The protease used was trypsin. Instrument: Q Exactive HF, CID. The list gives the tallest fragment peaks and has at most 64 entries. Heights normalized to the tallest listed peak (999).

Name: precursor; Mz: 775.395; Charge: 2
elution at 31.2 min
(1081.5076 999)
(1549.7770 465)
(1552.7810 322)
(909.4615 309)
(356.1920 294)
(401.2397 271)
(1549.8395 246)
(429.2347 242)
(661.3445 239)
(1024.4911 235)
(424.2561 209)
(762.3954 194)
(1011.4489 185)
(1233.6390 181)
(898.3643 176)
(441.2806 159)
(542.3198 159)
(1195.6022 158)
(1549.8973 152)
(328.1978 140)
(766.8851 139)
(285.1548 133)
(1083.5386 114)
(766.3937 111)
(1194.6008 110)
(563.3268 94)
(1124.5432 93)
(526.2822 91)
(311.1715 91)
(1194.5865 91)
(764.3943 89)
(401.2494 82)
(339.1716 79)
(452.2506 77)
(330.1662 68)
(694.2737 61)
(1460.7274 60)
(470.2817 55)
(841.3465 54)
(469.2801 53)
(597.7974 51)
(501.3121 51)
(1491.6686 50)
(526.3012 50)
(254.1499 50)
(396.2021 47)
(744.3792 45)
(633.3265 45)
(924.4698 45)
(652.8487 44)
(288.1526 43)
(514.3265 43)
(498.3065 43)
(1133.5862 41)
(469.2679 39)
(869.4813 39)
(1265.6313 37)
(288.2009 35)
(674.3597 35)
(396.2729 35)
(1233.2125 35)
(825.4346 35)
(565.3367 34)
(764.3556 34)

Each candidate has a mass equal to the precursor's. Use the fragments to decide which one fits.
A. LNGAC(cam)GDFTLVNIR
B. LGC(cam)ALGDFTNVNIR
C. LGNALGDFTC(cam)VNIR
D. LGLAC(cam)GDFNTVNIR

Answer: C

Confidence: 0.99
Explained peaks: y2 = 288.2009, y4 = 501.3121, y5 = 661.3445, y6 = 762.3954, y7 = 909.4615, y8 = 1024.4911, y9 = 1081.5076, y10 = 1194.5865, y10(2+) = 597.7974, y11 = 1265.6313, y11(2+) = 633.3265, b3 = 285.1548, b4 = 356.1920, b5 = 469.2801, b6 = 526.3012, y6-H2O = 744.3792, b4-NH3 = 339.1716, b5-NH3 = 452.2506, a4 = 328.1978, a5 = 441.2806, a6 = 498.3065, precursor-H2O(2+) = 766.3937, precursor-NH3(2+) = 766.8851, precursor = 1549.7770